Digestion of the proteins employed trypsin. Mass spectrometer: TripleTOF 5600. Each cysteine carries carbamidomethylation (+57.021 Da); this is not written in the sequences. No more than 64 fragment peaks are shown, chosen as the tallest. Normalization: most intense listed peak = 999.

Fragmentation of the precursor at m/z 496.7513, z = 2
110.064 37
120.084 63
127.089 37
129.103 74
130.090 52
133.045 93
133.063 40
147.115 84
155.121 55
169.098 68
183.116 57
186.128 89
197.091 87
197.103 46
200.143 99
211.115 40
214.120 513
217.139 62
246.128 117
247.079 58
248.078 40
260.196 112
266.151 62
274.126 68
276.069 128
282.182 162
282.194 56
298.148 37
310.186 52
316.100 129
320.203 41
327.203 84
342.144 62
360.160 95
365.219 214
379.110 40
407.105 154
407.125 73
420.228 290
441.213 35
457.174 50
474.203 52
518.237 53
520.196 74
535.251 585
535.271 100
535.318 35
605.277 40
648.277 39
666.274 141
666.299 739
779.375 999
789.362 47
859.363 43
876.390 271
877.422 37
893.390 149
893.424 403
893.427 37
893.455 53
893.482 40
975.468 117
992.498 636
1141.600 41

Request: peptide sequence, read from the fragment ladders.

With m/z 496.7513 and charge 2+, the precursor has a neutral mass of 991.488 Da.

With water plus a proton (19.018) as the starting point, the y ladder from the C-terminus reads:
y1 147.115: +128.097 = K
y2 260.196: +113.081 = L/I
y3 420.228: +160.032 = C(+57.02)
y4 535.251: +115.023 = D
y5 666.299: +131.048 = M
y6 779.375: +113.076 = L/I
y7 893.424: +114.049 = N
From the last y ion to the intact peptide (MH+): 99.07 = V

Reading the b ions from the N-terminus, with a proton (1.007) as the start:
b2 214.120: +213.113 = perhaps G + R, or N + V (order unknown)
b3 327.203: +113.083 = L/I

Spectrum assigned to VNLMDCLK (calc. 991.483 Da). These steps cannot tell L from I.

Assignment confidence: 99%
Assignments: [(129.103, "y1-H2O"), (147.115, "y1"), (197.091, "b2-NH3"), (214.120, "b2"), (260.196, "y2"), (327.203, "b3"), (360.160, "internal LMD"), (407.105, "internal MDC"), (420.228, "y3"), (441.213, "b4-NH3"), (474.203, "internal NLMD"), (518.237, "y4-NH3"), (535.251, "y4"), (648.277, "y5-H2O"), (666.299, "y5"), (779.375, "y6"), (876.390, "y7-NH3"), (893.424, "y7"), (992.498, "p")]